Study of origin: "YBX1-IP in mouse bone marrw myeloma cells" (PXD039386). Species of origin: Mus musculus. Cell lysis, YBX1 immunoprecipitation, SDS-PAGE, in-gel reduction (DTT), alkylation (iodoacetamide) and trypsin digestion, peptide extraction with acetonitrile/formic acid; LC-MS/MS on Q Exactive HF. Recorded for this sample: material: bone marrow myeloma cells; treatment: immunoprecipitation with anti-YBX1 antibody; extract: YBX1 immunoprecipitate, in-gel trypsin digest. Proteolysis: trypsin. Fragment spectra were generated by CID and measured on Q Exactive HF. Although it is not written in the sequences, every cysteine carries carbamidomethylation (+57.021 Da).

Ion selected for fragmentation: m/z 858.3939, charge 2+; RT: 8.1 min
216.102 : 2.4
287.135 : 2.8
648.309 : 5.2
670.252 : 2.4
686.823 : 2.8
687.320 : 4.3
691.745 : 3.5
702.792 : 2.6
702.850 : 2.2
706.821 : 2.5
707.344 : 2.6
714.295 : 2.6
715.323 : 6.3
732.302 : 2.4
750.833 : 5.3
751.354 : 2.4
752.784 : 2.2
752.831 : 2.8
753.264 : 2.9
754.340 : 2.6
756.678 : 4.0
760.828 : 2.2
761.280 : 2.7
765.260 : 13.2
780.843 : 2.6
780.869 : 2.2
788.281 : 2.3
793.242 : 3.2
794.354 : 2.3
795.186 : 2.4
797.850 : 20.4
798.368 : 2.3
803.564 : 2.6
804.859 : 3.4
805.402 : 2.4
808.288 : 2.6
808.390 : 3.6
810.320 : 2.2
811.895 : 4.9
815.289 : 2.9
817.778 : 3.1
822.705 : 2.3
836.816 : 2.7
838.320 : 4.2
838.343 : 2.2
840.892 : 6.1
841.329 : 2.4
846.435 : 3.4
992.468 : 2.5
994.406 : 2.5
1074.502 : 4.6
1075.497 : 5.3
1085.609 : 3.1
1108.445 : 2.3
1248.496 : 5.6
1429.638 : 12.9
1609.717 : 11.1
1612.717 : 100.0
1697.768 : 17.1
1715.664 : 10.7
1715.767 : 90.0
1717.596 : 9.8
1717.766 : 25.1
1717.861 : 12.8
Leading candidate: QSAGPNSPTGGGGGGGSGGTR [fairly confident]
Mods: none
Formula: C65H106N26O29
Precursor error: +6.6 ppm
Intensity explained: 31%
Bond coverage: 6 of 20
From protein: Zinc finger SWIM domain-containing protein 8 (Zswim8, Q3UHH1)
Position in protein: 47-67
Neutral mass: 1714.773 Da
Stretches of unproven order: P5-S7, P8-G13, G14-R21
Peak identities: 648.309 (y8); 1074.502 (y14); 686.823 (y17²⁺); 1429.638 (y18); 715.323 (y18²⁺); 750.833 (y19²⁺); 794.354 (y20²⁺); 216.102 (b2); 287.135 (b3); 687.320 (y9-H2O); 706.821 (y18-NH3²⁺); 994.406 (b12-NH3); 1108.445 (b14-NH3); 1715.767 (p); 1075.497 (y14 isotope)